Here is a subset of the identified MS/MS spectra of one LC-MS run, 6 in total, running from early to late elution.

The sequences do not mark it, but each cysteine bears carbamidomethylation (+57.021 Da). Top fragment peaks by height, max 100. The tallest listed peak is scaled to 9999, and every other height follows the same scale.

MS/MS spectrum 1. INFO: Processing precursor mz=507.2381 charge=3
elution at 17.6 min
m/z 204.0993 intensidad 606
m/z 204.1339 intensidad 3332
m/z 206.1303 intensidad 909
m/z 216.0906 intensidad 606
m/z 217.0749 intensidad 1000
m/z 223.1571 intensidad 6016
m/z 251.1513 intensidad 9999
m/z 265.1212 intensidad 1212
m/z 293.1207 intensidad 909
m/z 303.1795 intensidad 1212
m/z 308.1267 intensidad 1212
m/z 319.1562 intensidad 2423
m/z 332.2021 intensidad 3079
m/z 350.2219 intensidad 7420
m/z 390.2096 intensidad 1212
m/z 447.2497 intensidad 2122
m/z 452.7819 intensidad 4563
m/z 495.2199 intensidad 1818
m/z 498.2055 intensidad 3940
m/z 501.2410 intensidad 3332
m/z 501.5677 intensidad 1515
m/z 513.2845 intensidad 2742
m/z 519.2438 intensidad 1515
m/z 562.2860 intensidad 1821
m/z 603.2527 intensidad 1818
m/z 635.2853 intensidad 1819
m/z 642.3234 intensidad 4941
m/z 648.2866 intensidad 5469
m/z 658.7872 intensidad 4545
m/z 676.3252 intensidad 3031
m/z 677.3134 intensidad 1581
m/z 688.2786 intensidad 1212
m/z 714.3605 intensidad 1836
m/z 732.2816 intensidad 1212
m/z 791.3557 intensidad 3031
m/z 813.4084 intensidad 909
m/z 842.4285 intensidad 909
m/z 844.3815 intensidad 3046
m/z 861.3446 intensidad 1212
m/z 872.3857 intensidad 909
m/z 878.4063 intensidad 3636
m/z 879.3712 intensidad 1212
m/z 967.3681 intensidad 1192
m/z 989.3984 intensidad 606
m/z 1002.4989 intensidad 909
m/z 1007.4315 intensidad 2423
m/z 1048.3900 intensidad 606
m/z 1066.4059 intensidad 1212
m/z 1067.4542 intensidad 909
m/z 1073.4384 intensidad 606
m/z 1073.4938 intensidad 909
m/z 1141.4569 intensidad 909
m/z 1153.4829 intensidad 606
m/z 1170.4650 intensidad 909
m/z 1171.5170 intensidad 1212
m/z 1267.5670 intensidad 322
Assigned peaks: y2 +GK (204.1339), y3 +D (319.1562), y4 +K (447.2497), y5 +D (562.2860), y6 +N (676.3252), y7 +D (791.3557), y9 +ES (1007.4315), y11^2+ +VY (635.2853), b2 +HL (251.1513), b3 +V (350.2219), b4 +Y (513.2845), b5 +E (642.3234), b7 +SD (844.3815), b9 +ND (1073.4384), b11^2+ +KD (658.7872), y8-NH3 (861.3446), y9-H2O (989.3984), y9-H2O^2+ (495.2199), y10-NH3 (1153.4829), b3-H2O (332.2021), a2 (223.1571), parent-H2O^3+ (501.2410), parent-NH3^3+ (501.5677)
Suggested sequence: HLVYESDNDKDGK
Certainty: confident
Other possibilities: -

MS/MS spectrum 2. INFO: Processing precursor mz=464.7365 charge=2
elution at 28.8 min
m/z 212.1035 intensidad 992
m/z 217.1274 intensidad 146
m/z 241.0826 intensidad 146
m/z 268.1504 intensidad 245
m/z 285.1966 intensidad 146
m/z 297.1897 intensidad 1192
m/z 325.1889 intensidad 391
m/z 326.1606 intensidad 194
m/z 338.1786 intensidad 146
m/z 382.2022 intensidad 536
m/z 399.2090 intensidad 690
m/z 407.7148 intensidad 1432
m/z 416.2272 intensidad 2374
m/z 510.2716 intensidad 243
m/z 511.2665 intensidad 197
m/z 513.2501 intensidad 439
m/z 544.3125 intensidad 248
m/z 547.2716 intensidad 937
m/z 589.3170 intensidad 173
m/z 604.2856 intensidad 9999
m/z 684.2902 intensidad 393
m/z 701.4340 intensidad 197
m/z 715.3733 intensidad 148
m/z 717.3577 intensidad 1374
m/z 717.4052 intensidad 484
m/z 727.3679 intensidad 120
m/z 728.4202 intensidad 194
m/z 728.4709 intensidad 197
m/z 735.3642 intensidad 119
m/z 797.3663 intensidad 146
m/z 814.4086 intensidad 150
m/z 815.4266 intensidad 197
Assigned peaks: y4 (416.2272), y5 +M (547.2716), y6 +G (604.2856), y7 +I (717.3577), y8 +P (814.4086), y8^2+ (407.7148), b3 +GGP (212.1035), b4 +I (325.1889), b5 +G (382.2022), b6 +M (513.2501), y8-NH3^2+ (399.2090), a4 (297.1897)
Suggested sequence: GGPIGMP(+15.99)GAR
Certainty: probable
Other possibilities: -

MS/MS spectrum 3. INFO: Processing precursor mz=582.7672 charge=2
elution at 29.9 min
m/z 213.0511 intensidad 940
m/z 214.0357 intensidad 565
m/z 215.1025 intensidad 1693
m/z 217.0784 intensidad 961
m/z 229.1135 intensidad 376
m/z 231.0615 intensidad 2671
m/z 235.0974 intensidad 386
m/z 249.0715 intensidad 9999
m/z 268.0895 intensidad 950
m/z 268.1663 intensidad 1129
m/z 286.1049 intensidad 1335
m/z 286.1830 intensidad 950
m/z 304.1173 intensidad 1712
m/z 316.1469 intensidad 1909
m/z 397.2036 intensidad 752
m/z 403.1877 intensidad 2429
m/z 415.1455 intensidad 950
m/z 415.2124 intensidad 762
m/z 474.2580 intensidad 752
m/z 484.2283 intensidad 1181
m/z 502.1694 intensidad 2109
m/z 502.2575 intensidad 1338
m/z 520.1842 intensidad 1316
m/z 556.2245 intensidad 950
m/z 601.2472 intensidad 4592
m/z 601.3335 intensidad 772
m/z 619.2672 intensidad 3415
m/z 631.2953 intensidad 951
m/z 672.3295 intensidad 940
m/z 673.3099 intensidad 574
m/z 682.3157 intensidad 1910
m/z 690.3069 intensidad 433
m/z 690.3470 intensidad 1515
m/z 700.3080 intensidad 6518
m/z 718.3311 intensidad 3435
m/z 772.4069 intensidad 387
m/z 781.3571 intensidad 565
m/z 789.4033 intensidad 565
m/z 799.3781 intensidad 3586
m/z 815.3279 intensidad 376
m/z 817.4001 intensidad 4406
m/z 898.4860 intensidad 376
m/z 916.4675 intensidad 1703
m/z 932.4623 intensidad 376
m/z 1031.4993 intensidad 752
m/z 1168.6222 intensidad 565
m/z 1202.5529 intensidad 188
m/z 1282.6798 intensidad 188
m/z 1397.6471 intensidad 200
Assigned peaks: y2 +DD (249.0715), b3 +VVS (286.1830), b5 +ES (502.2575), b7 +SE (718.3311), b8 +V (817.4001), b9 +V (916.4675), b10 +D (1031.4993), y2-H2O (231.0615), b3-H2O (268.1663), b8-H2O (799.3781), a5 (474.2580), a8 (789.4033), int VD (215.1025), int SES-H2O (286.1049), int SES (304.1173), int VSES (403.1877)
Suggested sequence: VVSESSEVVDD
Certainty: confident
Other possibilities: -

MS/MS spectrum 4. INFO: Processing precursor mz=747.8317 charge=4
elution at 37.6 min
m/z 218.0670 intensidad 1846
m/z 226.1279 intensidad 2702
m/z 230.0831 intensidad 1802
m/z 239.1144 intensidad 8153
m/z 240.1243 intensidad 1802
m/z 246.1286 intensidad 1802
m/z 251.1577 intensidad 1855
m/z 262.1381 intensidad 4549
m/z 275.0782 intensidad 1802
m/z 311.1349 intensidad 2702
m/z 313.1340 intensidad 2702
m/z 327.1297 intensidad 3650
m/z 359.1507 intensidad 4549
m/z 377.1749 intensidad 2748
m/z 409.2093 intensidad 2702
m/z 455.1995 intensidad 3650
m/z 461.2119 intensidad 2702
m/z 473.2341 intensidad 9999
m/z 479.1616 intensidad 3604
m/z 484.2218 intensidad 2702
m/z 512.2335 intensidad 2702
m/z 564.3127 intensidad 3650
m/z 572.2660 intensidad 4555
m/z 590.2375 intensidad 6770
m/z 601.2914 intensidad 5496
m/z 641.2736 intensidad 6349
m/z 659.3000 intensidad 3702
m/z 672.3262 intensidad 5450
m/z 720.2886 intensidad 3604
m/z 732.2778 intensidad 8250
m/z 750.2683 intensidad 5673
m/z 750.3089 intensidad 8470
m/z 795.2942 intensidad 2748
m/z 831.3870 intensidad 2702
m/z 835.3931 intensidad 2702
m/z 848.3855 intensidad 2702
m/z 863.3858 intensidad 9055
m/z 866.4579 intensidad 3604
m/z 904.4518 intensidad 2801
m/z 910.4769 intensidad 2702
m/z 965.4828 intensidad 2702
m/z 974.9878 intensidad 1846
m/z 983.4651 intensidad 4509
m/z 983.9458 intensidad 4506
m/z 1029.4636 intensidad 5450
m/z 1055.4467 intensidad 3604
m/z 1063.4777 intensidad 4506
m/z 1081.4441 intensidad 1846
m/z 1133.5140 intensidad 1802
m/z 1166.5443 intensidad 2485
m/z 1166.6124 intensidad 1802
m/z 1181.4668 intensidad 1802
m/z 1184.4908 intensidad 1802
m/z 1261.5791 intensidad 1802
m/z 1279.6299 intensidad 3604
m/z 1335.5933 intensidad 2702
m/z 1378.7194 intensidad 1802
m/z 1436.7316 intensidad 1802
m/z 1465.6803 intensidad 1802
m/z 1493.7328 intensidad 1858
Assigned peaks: y2 +DK (262.1381), y4 +PN (473.2341), y6 +GA (601.2914), y7 +A (672.3262), y10 +YGH (1029.4636), y11 +H (1166.5443), y12 +L (1279.6299), y20^2+ (983.4651), y21^2+ +C (1063.4777), b2 +HT (239.1144), b7 (863.3858), b10 +CGT (1181.4668), y3-NH3 (359.1507), y9-H2O (848.3855), b6-H2O (732.2778), b20-H2O^2+ (1081.4441), int PND (327.1297)
Suggested sequence: HTSYTCICGTGNNGSVLHYGHAGAPNDK
Certainty: probable
Other possibilities: -

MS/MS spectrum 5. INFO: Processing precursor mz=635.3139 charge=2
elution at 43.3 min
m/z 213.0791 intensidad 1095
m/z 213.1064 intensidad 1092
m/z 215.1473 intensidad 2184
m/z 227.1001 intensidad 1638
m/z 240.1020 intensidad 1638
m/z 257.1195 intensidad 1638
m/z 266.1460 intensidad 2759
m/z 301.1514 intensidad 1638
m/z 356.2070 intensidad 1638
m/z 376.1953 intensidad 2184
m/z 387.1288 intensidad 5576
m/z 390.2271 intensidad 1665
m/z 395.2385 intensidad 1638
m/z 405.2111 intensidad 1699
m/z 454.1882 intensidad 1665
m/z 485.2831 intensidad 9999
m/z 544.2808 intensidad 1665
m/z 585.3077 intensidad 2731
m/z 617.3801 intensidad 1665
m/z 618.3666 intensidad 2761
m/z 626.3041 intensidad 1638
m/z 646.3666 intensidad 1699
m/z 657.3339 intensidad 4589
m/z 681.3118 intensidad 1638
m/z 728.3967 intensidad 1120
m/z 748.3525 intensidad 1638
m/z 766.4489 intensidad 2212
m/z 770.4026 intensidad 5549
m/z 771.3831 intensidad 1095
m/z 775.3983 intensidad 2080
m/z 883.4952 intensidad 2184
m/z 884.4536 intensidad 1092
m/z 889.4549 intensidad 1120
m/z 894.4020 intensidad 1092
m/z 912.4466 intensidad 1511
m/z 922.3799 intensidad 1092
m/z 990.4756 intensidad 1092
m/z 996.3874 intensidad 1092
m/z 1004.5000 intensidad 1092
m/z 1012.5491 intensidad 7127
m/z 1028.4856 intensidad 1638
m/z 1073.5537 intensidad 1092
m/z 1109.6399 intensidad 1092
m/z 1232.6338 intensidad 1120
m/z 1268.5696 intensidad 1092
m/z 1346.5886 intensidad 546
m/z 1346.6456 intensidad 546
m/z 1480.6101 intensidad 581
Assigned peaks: y4 (485.2831), y6 +GD (657.3339), y7 +I (770.4026), y8 +L (883.4952), y9 +E (1012.5491), b3 +CPE (387.1288), parent-H2O^2+ (626.3041)
Suggested sequence: CPELIGDPVNR
Certainty: confident
Other possibilities: -

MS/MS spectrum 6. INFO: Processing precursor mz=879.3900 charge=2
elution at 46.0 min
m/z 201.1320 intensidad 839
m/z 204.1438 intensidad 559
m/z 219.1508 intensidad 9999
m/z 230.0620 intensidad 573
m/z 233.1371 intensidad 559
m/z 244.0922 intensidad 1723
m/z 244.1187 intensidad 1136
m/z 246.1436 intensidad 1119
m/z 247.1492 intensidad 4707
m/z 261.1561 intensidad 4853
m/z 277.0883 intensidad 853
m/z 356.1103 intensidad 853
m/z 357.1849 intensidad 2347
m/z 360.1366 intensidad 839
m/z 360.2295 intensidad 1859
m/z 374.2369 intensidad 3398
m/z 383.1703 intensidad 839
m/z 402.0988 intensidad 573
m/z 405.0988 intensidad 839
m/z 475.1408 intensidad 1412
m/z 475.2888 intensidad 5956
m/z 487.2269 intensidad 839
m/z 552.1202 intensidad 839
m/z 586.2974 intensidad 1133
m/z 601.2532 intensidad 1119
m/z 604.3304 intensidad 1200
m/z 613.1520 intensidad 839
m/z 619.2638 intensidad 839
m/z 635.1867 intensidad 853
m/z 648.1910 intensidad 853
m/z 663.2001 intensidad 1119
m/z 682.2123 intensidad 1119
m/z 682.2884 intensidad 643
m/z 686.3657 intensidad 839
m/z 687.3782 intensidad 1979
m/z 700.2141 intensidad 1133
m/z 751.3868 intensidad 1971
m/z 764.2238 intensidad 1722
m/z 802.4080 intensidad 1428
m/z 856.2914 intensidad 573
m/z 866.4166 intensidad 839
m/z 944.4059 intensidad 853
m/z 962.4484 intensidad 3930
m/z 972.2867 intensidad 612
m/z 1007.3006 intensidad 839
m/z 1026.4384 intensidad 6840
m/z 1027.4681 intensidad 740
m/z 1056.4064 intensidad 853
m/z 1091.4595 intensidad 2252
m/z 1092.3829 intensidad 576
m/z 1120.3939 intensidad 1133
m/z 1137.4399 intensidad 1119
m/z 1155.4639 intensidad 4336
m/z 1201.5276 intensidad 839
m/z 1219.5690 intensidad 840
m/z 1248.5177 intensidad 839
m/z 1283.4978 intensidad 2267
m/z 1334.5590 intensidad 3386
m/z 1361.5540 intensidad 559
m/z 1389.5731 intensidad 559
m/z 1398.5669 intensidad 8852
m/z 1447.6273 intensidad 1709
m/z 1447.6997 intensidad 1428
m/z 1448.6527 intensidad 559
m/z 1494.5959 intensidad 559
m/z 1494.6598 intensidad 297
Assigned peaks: y3 +GGK (261.1561), y4 +I (374.2369), y5 +T (475.2888), y6 +E (604.3304), y9 +CDM(+15.99) (1026.4384), y10 +E (1155.4639), y12 +DQ (1398.5669), b3 +FVI (360.2295), b10 (1283.4978), y12-CH4SO (1334.5590), y13-NH3 (1494.5959), b5-NH3 (586.2974), b9-NH3 (1137.4399), a2 (219.1508), int DQ (244.0922), int M(+15.99)E (277.0883)
Suggested sequence: FVIDQECDM(+15.99)ETIGGK
Certainty: confident
Other possibilities: -

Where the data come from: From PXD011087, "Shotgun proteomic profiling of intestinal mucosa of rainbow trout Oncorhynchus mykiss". Organism(s): Oncorhynchus mykiss. Posterior intestinal mucosa scraped, pooled from 3 fish, lysed in urea/thiourea/CHAPS buffer, FASP digestion with trypsin/Lys-C, iRT peptides spiked; microflow C18 LC on TripleTOF 5600+, information-dependent acquisition (Top-40) for library, SWATH for quantification. Sample conditions: material: posterior intestinal mucosa; treatment: Yersinia ruckeri biotype 1 (CSF007-82) bath exposure; time: 3 days post exposure; extract: FASP tryptic digest. The digest was prepared with trypsin. The data come from TripleTOF 5600.